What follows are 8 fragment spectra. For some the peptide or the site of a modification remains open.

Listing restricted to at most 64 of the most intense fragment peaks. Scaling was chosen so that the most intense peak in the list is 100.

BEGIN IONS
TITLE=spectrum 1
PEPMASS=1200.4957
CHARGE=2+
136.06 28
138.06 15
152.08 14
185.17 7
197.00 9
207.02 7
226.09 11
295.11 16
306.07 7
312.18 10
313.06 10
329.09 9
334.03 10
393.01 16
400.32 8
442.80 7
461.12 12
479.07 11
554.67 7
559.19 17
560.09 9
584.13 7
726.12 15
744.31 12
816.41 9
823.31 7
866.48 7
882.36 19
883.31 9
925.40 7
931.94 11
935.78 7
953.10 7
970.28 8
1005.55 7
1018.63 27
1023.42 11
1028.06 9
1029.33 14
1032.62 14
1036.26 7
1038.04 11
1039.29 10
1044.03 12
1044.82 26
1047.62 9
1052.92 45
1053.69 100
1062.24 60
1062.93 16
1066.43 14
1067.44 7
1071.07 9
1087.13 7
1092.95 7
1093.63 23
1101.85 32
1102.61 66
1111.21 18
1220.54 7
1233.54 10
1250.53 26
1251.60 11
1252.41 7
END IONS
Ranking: no reliable match
Neutral mass: 2398.977 Da

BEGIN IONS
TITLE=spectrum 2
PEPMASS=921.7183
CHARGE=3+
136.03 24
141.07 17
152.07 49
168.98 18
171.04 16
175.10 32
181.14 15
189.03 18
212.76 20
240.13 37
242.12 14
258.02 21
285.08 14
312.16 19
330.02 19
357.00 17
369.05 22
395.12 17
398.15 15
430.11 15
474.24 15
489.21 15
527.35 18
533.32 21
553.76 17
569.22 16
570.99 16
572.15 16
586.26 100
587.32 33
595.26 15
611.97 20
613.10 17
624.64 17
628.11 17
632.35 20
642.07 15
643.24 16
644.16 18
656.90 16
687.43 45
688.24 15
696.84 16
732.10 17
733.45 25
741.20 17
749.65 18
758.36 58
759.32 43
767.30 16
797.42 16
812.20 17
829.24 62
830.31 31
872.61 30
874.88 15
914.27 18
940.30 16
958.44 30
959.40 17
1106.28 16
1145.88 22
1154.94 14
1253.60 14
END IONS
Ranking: no peptide assigned
Neutral mass: 2762.133 Da

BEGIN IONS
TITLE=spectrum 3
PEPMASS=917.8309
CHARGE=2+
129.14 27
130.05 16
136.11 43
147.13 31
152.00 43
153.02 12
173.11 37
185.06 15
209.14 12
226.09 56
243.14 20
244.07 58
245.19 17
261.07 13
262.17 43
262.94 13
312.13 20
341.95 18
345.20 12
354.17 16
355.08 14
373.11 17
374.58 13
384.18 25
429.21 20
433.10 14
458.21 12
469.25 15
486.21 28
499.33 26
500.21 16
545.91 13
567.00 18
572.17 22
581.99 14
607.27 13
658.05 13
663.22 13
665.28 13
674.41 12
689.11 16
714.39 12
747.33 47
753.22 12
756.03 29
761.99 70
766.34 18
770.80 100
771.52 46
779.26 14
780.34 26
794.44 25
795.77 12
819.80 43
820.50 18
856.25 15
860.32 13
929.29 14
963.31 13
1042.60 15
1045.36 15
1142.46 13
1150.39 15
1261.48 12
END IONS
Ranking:
1) RASS[Phospho]DLS[Phospho]IAS[Phospho]SEEDK (prob. 65%)
2) RAS[Phospho]SDLS[Phospho]IAS[Phospho]SEEDK (prob. 15%)
3) RASS[Phospho]DLS[Phospho]IASS[Phospho]EEDK (prob. 10%)
Neutral mass: 1833.647 Da
Peaks accounted for (top candidate):
  129.14 a1 or y1-18
  147.13 y1
  262.17 y2
  373.11 y3-18
  384.18 b4-98
  499.33 b5-98
  607.27 y5
  747.33 y7-98
  779.26 b7-98
  860.32 y8-98 or b7-17
  963.31 b9-98

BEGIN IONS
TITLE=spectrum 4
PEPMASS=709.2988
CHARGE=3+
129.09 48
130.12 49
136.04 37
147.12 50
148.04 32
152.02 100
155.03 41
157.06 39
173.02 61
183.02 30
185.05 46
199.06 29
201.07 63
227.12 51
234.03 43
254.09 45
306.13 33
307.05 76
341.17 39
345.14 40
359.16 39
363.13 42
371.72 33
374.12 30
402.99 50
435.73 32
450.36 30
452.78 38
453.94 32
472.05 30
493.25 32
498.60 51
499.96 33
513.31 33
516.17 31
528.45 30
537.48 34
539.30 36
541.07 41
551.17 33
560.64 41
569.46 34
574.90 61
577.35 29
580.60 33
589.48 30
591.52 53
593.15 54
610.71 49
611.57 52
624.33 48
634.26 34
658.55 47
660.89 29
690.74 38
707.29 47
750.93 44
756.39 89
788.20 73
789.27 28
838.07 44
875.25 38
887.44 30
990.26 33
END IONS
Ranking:
1) GTPSSSPVS[Phospho]PQES[Phospho]PKHESK (prob. 60%)
2) GT[Phospho]PSSSPVSPQES[Phospho]PKHESK (prob. 5%)
Neutral mass: 2124.875 Da
Peaks accounted for (top candidate):
  147.12 y1
  234.03 y2
  363.13 y3
  589.48 y15-18(3+)
  660.89 b18(3+)
  707.29 y11(2+)
  990.26 b18(2+)

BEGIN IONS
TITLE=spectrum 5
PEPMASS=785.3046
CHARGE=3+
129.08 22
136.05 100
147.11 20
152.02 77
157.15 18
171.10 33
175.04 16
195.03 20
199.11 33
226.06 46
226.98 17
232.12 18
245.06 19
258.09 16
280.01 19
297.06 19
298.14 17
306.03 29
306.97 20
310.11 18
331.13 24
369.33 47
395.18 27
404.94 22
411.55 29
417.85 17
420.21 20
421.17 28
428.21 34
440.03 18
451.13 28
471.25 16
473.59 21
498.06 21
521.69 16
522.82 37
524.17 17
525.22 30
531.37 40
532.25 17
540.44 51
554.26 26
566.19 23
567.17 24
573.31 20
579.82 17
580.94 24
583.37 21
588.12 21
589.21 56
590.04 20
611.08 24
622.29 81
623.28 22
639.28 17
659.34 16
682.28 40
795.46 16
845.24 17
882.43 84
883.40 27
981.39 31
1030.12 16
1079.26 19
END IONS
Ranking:
1) RT[Phospho]GSNIS[Phospho]GASS[Phospho]DVSLDEQYK (prob. 30%)
2) RT[Phospho]GSNIS[Phospho]GAS[Phospho]SDVSLDEQYK (prob. 25%)
3) RTGS[Phospho]NIS[Phospho]GASS[Phospho]DVSLDEQYK (prob. 10%)
4) RT[Phospho]GSNISGAS[Phospho]S[Phospho]DVSLDEQYK (prob. 10%)
Neutral mass: 2352.892 Da
Peaks accounted for (top candidate):
  129.08 a1 or y1-18
  136.05 Y immonium
  147.11 y1
  297.06 b3-98
  310.11 y2 or a2
  395.18 b3
  420.21 y3-18
  421.17 y3-17
  567.17 y4
  580.94 b11-98(2+)
  583.37 y10-98(2+)
  682.28 y5
  795.46 y6
  845.24 b16-98(2+)
  882.43 y7
  883.40 y7 iso1
  981.39 y8

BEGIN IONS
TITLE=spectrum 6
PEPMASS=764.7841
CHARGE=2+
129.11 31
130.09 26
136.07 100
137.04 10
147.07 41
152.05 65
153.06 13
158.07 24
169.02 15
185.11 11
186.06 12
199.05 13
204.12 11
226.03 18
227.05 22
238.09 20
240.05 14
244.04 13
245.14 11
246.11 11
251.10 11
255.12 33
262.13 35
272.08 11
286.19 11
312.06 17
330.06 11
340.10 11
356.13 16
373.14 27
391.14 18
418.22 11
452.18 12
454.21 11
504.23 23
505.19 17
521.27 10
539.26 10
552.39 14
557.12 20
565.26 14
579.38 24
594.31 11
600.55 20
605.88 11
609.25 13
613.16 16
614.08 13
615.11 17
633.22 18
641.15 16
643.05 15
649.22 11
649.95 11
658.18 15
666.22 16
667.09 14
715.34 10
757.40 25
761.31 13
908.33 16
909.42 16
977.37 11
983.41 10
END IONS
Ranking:
1) NAS[Phospho]TS[Phospho]FQELEDK (prob. 85%)
2) NAST[Phospho]S[Phospho]FQELEDK (prob. 15%)
Theoretical neutral mass: 1527.5532 Da | Backbone bonds with an ion: 9 of 11 | Neutral mass: 1527.554 Da
Peaks accounted for (top candidate):
  129.11 y1-18
  147.07 y1
  158.07 a2
  169.02 b2-17
  186.06 b2
  244.04 y2-18
  255.12 b3-98
  262.13 y2
  356.13 b4-98
  373.14 y3-18
  391.14 y3
  454.21 b4
  504.23 y4
  633.22 y5
  761.31 y6
  908.33 y7
  977.37 y8-98

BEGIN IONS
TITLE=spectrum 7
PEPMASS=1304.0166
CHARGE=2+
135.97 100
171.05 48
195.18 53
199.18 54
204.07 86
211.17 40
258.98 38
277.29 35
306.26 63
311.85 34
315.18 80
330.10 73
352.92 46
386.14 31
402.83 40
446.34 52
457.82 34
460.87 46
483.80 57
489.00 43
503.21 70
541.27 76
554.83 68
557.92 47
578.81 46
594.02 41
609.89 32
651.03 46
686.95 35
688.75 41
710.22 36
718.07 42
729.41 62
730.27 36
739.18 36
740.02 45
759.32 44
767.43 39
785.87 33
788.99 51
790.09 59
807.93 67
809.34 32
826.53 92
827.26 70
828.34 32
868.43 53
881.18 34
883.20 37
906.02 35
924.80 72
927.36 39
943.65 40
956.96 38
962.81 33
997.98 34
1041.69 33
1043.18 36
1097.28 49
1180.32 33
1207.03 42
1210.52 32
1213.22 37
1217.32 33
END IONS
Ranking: unknown
Neutral mass: 2606.019 Da

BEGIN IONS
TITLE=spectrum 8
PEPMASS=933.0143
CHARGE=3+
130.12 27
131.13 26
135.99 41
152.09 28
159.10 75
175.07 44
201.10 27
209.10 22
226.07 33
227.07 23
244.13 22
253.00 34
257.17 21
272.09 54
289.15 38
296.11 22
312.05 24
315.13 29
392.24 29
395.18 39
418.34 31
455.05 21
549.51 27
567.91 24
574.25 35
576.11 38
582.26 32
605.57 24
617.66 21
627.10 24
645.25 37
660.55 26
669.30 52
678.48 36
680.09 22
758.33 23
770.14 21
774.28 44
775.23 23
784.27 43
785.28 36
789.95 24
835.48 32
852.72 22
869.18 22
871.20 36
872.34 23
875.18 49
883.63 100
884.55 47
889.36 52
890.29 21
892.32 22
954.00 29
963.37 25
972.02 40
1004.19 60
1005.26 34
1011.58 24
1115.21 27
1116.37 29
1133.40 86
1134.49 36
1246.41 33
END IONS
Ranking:
1) WAHDKFS[Phospho]GEEGEIEDDES[Phospho]GTENR (prob. 90%)
2) WAHDKFS[Phospho]GEEGEIEDDESGT[Phospho]ENR (prob. 10%)
Theoretical neutral mass: 2796.0226 Da | Backbone bonds with an ion: 8 of 22 | Neutral mass: 2796.021 Da
Peaks accounted for (top candidate):
  159.10 W immonium
  175.07 y1
  289.15 y2
  395.18 b3
  418.34 y3
  576.11 y5
  645.25 y6-98
  678.48 b12-98(2+)
  774.28 y7-98
  775.23 y7-98 iso1
  784.27 b13(2+)
  871.20 y22(3+)
  875.18 b22(3+)
  889.36 y8-98
  890.29 y8-98 iso1
  963.37 b16(2+)
  1133.40 y10-98
  1134.49 y10-98 iso1

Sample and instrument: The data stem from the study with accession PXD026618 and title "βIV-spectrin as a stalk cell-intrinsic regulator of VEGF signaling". Organism of origin: Mus musculus. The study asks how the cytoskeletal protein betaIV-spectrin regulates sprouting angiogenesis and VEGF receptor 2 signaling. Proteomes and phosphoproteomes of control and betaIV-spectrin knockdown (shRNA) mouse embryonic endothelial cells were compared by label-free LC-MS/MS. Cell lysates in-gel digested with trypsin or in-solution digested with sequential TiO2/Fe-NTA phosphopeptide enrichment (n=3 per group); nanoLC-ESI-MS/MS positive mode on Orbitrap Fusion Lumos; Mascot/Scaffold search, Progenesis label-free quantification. Tandem mass spectra were obtained on Orbitrap Fusion Lumos. Expect fragment mass errors of up to 0.5 m/z.